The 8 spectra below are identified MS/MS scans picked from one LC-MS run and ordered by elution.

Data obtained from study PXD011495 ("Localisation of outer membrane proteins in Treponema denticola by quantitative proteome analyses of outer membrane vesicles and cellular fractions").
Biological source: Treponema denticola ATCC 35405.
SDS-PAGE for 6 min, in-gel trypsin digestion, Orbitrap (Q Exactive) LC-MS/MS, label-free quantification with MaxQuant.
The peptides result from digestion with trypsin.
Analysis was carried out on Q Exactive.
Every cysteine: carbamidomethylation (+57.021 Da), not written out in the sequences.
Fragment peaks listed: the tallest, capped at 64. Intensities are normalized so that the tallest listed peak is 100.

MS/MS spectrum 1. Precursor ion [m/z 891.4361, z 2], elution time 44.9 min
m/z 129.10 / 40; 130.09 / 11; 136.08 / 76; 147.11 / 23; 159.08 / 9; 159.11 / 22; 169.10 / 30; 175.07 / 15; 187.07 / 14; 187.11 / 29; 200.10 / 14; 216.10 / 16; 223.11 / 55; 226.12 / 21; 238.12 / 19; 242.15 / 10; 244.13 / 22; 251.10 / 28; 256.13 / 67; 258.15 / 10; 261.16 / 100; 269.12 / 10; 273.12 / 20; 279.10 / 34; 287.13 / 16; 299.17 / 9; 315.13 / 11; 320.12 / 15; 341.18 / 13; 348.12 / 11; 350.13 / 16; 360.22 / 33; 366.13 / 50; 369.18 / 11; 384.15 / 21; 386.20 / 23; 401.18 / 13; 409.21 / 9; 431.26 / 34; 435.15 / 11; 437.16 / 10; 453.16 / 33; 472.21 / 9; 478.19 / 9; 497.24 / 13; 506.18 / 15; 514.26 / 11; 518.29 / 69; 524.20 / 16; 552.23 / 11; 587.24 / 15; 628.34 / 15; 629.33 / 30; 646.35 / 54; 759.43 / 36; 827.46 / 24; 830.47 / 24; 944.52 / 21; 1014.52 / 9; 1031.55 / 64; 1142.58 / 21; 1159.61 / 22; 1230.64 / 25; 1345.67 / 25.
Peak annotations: 147.11 [y1 +K], 261.16 [y2 +N], 360.22 [y3 +V], 431.26 [y4 +A], 518.29 [y5 +S], 646.35 [y6 +Q], 759.43 [y7 +I], 830.47 [y8 +A], 944.52 [y9 +N], 1031.55 [y10 +S], 1159.61 [y11 +Q], 1230.64 [y12 +A], 1345.67 [y13 +D], 187.11 [b2 +VS], 552.23 [b5 +SYD], 129.10 [y1-H2O], 130.09 [y1-NH3], 244.13 [y2-NH3], 628.34 [y6-H2O], 629.33 [y6-NH3], 1014.52 [y10-NH3], 1142.58 [y11-NH3], 169.10 [b2-H2O], 256.13 [b3-H2O], 159.11 [a2], 159.08 [int SA], 175.07 [int SS], 187.07 [int DA], 200.10 [int AQ], 216.10 [int QS], 223.11 [int SY-CO], 242.15 [int IQ], 251.10 [int SY], 258.15 [int SAV], 269.12 [int AQS-H2O], 273.12 [int SNA], 279.10 [int YD], 287.13 [int AQS], 299.17 [int NAI], 315.13 [int DAQ], 348.12 [int SYD-H2O], 350.13 [int YDA], 366.13 [int SYD], 386.20 [int SNAI], 401.18 [int AQSN], 437.16 [int SYDA], 453.16 [int SSYD], 136.08 [imm(Y)]
Call: VSSYDAQSNAIQSAVNK
Est. probability: 0.99
Monoisotopic mass: 1780.8592 Da
Precursor error: -0.8 ppm
Order not shown by the fragments: V1-S2, S3-Y4

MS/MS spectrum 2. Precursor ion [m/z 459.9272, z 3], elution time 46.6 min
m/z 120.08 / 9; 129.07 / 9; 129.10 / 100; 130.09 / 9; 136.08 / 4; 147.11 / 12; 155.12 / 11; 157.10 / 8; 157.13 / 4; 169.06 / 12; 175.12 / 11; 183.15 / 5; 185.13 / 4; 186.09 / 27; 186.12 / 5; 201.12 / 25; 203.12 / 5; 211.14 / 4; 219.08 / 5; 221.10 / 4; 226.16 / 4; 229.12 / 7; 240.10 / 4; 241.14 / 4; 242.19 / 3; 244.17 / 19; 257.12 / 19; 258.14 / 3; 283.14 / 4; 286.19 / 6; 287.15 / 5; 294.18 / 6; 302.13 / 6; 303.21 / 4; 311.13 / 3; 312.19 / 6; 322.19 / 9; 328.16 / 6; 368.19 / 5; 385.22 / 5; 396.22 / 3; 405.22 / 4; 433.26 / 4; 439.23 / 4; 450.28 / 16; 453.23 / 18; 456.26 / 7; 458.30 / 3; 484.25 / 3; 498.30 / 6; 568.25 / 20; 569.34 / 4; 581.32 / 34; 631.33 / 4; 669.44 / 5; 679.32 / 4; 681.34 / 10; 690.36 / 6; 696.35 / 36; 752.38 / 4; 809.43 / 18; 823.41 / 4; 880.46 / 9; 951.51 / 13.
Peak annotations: 147.11 [y1 +K], 303.21 [y2 +R], 450.28 [y3 +F], 581.32 [y4 +M], 696.35 [y5 +D], 809.43 [y6 +L], 405.22 [y6++], 880.46 [y7 +A], 951.51 [y8 +A], 242.19 [b2 +LK], 498.30 [b5 +GQA], 569.34 [b6 +A], 129.10 [y1-H2O], 130.09 [y1-NH3], 286.19 [y2-NH3], 433.26 [y3-NH3], 679.32 [y5-NH3], 241.14 [b5-NH3++], 257.12 [int GQA], 328.16 [int GQAA], 385.22 [int KGQA], 120.08 [imm(F)]
Call: LKGQAALDMFRK
Est. probability: 0.99
Monoisotopic mass: 1376.7598 Da
Precursor error: -0.1 ppm
Order not shown by the fragments: L1-K2, G3-Q4

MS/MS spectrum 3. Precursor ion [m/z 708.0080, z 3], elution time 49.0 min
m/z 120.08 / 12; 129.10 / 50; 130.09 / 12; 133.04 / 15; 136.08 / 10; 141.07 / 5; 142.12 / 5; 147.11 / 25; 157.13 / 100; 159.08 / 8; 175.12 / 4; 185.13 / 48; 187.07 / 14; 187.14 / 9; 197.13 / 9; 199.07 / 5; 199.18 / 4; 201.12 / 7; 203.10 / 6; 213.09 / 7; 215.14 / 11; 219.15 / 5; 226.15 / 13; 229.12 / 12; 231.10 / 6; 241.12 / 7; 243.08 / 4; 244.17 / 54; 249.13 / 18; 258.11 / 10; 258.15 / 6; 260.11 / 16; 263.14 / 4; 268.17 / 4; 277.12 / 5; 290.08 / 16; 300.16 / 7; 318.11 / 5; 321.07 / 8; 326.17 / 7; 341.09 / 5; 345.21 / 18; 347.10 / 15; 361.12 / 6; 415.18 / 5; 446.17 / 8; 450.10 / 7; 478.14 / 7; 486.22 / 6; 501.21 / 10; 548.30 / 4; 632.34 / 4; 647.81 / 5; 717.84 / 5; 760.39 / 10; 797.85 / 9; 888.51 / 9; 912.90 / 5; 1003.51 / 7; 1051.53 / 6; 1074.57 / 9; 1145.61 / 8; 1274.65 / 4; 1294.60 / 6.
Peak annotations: 147.11 [y1 +K], 548.30 [y5], 1051.53 [y10], 647.81 [y13++ +DGA], 187.07 [b2 +AD], 300.16 [b3 +L], 415.18 [b4 +D], 486.22 [b5 +A], 129.10 [y1-H2O], 130.09 [y1-NH3], 345.21 [y3-NH3], 717.84 [y15-H2O++], 159.08 [a2]
Call: ADLDAAISADGASSDTIADSKK
Est. probability: 0.90
Monoisotopic mass: 2121.0073 Da
Precursor error: -2.4 ppm
Order not shown by the fragments: A1-D2, A6-A9, D10-A12, S13-I17, A18-K21

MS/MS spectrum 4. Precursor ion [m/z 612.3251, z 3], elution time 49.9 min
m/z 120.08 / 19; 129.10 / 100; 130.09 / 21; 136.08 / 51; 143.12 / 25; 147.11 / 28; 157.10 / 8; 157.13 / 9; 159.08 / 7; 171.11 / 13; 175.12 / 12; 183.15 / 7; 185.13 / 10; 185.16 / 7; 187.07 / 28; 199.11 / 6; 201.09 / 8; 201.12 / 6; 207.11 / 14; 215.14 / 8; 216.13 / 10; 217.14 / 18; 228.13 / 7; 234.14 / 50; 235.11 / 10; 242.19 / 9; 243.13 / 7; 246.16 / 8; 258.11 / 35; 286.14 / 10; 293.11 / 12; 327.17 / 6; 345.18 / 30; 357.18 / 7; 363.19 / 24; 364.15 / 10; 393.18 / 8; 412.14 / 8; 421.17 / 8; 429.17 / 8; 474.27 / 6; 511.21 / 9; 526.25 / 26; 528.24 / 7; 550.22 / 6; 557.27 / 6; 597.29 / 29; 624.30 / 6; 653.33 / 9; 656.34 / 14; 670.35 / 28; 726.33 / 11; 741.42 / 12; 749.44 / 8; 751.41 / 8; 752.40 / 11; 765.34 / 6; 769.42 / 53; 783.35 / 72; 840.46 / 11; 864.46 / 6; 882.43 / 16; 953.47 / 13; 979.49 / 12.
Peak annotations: 147.11 [y1 +K], 234.14 [y2 +S], 363.19 [y3 +E], 526.25 [y4 +Y], 597.29 [y5 +A], 726.33 [y6 +E], 783.35 [y7 +G], 882.43 [y8 +V], 242.19 [b2 +LK], 670.35 [b7], 769.42 [b8 +V], 129.10 [y1-H2O], 130.09 [y1-NH3], 216.13 [y2-H2O], 345.18 [y3-H2O], 765.34 [y7-H2O], 653.33 [b7-NH3], 327.17 [b7-NH3++], 751.41 [b8-H2O], 752.40 [b8-NH3], 741.42 [a8], 143.12 [int AV-CO], 157.10 [int VG], 157.13 [int IA-CO], 159.08 [int GE-CO], 171.11 [int AV], 185.13 [int IA], 187.07 [int GE], 201.09 [int EA], 207.11 [int AY-CO], 228.13 [int AVG], 235.11 [int AY], 258.11 [int GEA], 286.14 [int GEV], 293.11 [int YE], 357.18 [int AVGE], 364.15 [int EAY], 421.17 [int GEAY], 136.08 [imm(Y)]
Call: LKAGNGEVIAVGEAYESK
Est. probability: 0.99
Monoisotopic mass: 1833.9472 Da
Precursor error: +3.4 ppm
Order not shown by the fragments: L1-K2, A3-E7, I9-A10

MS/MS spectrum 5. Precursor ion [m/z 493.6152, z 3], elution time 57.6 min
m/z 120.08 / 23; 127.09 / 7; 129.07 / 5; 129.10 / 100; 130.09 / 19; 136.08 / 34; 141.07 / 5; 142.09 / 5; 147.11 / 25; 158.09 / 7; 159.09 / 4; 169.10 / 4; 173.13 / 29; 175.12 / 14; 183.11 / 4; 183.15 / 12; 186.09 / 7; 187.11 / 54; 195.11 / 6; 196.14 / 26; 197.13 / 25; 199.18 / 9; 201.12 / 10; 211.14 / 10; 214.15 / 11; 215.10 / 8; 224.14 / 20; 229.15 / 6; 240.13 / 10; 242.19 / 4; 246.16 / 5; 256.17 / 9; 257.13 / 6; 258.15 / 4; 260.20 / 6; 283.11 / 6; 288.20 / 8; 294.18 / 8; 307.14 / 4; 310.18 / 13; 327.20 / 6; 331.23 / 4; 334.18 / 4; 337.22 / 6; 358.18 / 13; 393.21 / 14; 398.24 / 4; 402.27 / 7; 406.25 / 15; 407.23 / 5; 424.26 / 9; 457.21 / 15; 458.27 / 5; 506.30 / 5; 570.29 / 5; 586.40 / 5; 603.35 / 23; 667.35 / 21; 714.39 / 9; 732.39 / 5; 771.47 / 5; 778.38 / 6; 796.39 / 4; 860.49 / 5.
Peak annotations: 147.11 [y1 +K], 310.18 [y2 +Y], 457.21 [y3 +M(ox)], 570.29 [y4 +I], 667.35 [y5 +P], 334.18 [y5++], 796.39 [y6 +E], 129.10 [y1-H2O], 130.09 [y1-NH3], 393.21 [y3-CH4SO], 506.30 [y4-CH4SO], 603.35 [y5-CH4SO], 732.39 [y6-CH4SO], 778.38 [y6-H2O], 860.49 [y7-CH4SO], 224.14 [b2-H2O], 337.22 [b3-H2O], 424.26 [b4-H2O], 214.15 [a2], 358.18 [int PIM(ox)], 136.08 [imm(Y)]
Call: QLISIKEPIM(ox)YK
Est. probability: 0.99
Monoisotopic mass: 1477.8214 Da
Precursor error: +1.6 ppm
Order not shown by the fragments: Q1-K6

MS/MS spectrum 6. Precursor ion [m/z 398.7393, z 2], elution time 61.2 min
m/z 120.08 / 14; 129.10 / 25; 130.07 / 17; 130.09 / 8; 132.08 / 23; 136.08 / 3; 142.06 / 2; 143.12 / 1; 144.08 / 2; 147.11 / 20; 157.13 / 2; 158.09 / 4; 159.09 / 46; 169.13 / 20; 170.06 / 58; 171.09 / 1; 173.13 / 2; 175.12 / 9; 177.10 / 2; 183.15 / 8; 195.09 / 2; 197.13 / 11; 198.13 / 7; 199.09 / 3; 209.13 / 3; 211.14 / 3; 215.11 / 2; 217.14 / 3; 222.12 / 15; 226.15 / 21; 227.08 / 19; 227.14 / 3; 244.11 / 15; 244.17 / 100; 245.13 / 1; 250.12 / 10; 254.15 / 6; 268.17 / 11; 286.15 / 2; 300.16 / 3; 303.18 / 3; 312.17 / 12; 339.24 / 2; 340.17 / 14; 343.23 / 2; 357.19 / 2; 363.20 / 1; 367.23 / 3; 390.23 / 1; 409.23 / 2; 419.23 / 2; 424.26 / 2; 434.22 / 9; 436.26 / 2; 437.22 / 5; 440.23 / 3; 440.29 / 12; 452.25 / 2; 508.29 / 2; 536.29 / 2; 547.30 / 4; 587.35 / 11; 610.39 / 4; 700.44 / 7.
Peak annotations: 147.11 [y1 +K], 244.17 [y2 +P], 343.23 [y3 +V], 440.29 [y4 +P], 610.39 [y6 +GI], 244.11 [b2 +WG], 357.19 [b3 +I], 129.10 [y1-H2O], 130.09 [y1-NH3], 226.15 [y2-H2O], 227.14 [y2-NH3], 390.23 [precursor-NH3++], 268.17 [int GIP], 367.23 [int GIPV], 159.09 [imm(W)]
Call: WGIPVPK
Est. probability: 0.99
Monoisotopic mass: 795.4643 Da
Precursor error: -0.3 ppm
Order not shown by the fragments: none

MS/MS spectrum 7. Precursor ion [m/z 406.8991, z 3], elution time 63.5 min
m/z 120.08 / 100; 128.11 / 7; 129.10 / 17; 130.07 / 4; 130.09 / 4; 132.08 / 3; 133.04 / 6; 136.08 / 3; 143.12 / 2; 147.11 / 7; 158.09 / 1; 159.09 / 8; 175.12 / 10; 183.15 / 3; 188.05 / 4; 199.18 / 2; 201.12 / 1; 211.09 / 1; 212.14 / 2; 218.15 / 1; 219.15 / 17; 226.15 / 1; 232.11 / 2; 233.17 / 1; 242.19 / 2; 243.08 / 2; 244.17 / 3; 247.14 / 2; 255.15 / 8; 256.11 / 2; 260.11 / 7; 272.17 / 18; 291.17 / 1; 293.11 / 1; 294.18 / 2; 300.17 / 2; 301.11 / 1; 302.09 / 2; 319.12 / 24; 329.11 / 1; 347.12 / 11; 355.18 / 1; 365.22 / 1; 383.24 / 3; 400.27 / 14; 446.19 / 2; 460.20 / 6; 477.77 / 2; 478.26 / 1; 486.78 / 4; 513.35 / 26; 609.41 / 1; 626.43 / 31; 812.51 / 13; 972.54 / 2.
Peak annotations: 175.12 [y1 +R], 272.17 [y2 +P], 400.27 [y3 +K], 513.35 [y4 +I], 626.43 [y5 +L], 812.51 [y6 +W], 972.54 [y7 +C], 486.78 [y7++], 247.14 [b2 +FV], 158.09 [y1-NH3], 255.15 [y2-NH3], 383.24 [y3-NH3], 609.41 [y5-NH3], 478.26 [y7-NH3++], 219.15 [a2], 226.15 [int KP], 232.11 [int VC-CO], 242.19 [int IK], 260.11 [int VC], 300.17 [int WL], 319.12 [int CW-CO], 347.12 [int CW], 446.19 [int VCW], 460.20 [int CWL], 120.08 [imm(F)], 133.04 [imm(C(cam))], 159.09 [imm(W)]
Call: FVCWLIKPR
Est. probability: 0.99
Monoisotopic mass: 1217.6743 Da
Precursor error: +0.9 ppm
Order not shown by the fragments: F1-V2

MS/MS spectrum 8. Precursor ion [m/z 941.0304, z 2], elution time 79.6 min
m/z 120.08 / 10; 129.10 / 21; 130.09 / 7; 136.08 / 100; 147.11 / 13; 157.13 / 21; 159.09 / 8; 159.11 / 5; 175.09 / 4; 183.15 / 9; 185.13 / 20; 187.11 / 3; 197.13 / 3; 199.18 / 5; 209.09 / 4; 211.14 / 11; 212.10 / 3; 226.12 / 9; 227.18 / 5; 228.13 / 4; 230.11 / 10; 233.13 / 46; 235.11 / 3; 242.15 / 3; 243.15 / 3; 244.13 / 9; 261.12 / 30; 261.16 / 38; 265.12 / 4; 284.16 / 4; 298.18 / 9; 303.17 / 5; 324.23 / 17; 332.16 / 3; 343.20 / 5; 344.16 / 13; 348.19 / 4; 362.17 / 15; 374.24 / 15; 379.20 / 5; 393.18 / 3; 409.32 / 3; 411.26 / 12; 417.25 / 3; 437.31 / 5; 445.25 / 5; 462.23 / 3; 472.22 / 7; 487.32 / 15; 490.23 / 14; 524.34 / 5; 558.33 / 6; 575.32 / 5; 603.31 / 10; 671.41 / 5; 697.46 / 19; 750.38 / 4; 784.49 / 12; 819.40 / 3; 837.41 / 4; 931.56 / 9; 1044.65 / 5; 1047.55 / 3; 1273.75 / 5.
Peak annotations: 147.11 [y1 +K], 261.16 [y2 +N], 374.24 [y3 +I], 487.32 [y4 +L], 697.46 [y6 +PI], 784.49 [y7 +S], 931.56 [y8 +F], 1044.65 [y9 +L], 1273.75 [y11 +TQ], 185.13 [b2 +AL], 348.19 [b3 +Y], 445.25 [b4 +P], 837.41 [b7 +YTQ], 129.10 [y1-H2O], 130.09 [y1-NH3], 244.13 [y2-NH3], 819.40 [b7-H2O], 157.13 [a2], 417.25 [a4], 183.15 [int PI-CO], 199.18 [int IL-CO], 211.14 [int PI], 212.10 [int TQ-H2O], 227.18 [int IL], 228.13 [int IN], 230.11 [int TQ], 233.13 [int YP-CO], 235.11 [int FS], 242.15 [int QL], 261.12 [int YP], 265.12 [int YT], 298.18 [int SPI], 324.23 [int PIL], 332.16 [int FSP], 343.20 [int TQL], 344.16 [int PYT-H2O], 362.17 [int PYT], 393.18 [int YTQ], 411.26 [int SPIL], 437.31 [int PILI], 490.23 [int PYTQ], 603.31 [int PYTQL], 750.38 [int PYTQLF], 120.08 [imm(F)], 136.08 [imm(Y)]
Call: ALYPYTQLFSPILINK
Est. probability: 0.99
Monoisotopic mass: 1880.0448 Da
Precursor error: +0.8 ppm
Order not shown by the fragments: A1-L2, T6-Q7, P11-I12